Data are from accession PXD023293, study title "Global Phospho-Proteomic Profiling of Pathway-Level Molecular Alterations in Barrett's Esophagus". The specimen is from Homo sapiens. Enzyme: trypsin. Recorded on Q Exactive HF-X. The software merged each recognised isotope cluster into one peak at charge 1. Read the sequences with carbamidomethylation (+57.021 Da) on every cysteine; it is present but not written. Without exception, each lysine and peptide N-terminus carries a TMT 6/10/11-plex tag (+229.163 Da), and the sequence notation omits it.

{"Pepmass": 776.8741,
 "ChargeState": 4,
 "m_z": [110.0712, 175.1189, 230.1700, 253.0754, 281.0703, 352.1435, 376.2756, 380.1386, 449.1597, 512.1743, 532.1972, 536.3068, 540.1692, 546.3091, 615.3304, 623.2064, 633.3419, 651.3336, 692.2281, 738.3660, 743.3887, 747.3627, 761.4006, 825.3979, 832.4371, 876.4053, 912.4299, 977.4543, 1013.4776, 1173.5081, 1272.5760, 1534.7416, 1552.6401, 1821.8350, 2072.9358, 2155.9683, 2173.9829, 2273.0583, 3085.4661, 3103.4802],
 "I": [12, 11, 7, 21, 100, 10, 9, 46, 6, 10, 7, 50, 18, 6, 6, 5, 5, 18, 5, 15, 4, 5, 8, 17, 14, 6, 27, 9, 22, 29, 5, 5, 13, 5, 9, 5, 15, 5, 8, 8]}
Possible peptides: unassigned
Precursor neutral mass: 3103.467 Da